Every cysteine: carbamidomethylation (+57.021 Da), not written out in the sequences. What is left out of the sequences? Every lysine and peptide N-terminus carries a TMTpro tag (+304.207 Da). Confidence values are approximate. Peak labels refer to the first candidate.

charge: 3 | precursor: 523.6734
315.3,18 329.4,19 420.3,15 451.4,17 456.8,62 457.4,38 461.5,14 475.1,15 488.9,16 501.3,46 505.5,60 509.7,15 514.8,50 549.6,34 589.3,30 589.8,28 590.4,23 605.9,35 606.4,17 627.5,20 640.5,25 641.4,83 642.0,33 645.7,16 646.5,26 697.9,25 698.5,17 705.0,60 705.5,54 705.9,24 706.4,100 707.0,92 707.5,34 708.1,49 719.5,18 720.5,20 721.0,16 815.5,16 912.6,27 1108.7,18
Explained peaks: y7 = 815.5, y8 +P = 912.6, y8²⁺ = 456.8, y10 +PV = 1108.7, b1 +R = 461.5, b3²⁺ +PV = 329.4, b7²⁺ = 549.6, b8²⁺ +L = 605.9, b9²⁺ +A = 641.4, b10²⁺ +L = 697.9, b3-NH3 = 640.5
Match: RPVPPFVLALR
Posterior probability: 70%
Alternative assignments: none
Observed mass: 1567.998 Da

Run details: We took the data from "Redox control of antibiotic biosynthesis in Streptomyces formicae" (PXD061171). The sample was obtained from Streptomyces formicae. Sample details: material: whole-cell biomass; medium: SFM agar; time: 5 days growth. enzyme=trypsin. Instrument = Orbitrap Eclipse; fragmentation = CID. Fragment m/z values are accurate only to about 0.5.